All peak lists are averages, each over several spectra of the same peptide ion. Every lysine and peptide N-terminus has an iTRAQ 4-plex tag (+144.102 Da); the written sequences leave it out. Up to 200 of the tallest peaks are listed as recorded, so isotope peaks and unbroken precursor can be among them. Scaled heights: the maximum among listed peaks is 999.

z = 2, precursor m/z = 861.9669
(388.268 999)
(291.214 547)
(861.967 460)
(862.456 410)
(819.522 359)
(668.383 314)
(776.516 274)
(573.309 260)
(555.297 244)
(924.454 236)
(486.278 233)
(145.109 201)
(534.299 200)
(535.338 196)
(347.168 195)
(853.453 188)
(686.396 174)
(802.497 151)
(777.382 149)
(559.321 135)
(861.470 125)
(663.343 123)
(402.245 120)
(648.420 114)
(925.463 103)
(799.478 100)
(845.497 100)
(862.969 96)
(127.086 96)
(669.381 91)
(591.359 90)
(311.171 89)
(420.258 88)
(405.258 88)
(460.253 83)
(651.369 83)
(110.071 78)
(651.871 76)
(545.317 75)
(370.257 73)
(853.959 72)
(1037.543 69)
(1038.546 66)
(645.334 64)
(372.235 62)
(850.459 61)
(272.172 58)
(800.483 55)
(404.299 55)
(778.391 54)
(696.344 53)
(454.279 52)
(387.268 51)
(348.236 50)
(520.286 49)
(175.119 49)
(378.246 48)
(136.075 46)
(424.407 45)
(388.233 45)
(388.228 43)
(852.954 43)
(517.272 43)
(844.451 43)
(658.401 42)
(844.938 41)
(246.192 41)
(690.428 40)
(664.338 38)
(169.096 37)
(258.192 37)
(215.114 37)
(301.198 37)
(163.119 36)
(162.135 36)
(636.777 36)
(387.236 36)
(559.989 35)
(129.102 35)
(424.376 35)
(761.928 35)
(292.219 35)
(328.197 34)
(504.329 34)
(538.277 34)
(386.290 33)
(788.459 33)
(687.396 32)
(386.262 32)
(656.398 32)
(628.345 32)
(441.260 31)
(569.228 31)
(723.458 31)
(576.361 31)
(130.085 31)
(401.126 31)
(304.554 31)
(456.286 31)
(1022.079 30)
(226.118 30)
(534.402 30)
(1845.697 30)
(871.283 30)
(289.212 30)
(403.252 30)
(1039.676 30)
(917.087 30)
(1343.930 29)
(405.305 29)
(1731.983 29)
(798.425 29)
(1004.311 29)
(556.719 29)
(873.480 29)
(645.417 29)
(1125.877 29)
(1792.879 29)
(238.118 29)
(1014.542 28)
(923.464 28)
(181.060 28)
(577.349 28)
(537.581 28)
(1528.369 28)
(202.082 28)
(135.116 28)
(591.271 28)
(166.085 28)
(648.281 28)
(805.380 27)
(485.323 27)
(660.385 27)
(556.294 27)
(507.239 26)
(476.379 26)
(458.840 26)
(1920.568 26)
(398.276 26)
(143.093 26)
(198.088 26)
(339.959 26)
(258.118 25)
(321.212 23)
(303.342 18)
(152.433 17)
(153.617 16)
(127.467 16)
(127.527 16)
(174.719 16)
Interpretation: INNSLIFNENEK
Reliability: 99%
Mods: only the fixed ones; Chemical formula: C70[13C]6H123N19[15N]2O24; Calculated mass: 1721.9192 Da; Explained intensity: 44%; Cleavages seen: 11 of 11
Ion assignments: 291.214: y(1)+; 420.258: y(2)+; 534.299: y(3)+; 663.343: y(4)+; 777.382: y(5)+; 924.454: y(6)+; 1037.543: y(7)+; 258.192: b(1)+; 372.235: b(2)+; 486.278: b(3)+; 573.309: b(4)+; 686.396: b(5)+; 799.478: b(6)+; 402.245: y(2)-H2O+; 517.272: y(3)-NH3+; 645.334: y(4)-H2O+; 555.297: b(4)-H2O+; 668.383: b(5)-H2O+; 545.317: a(4)+; 658.401: a(5)+; 852.954: prec-H2O++; 853.453: prec-NH3++; 861.967: prec++; 145.109: whole tag; 292.219: y(1)+ M+1; 403.252: y(2)-H2O+ M+1; 556.294: b(4)-H2O+ M+1; 664.338: y(4)+ M+1; 669.381: b(5)-H2O+ M+1; 687.396: b(5)+ M+1; 778.391: y(5)+ M+1; 800.483: b(6)+ M+1; 853.959: prec-NH3++ M+1; 862.456: prec++ M+1; 862.969: prec++ M+2; 925.463: y(6)+ M+1; 1038.546: y(7)+ M+1

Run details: Organism: Plasmodium falciparum. Fragment ions were generated by HCD.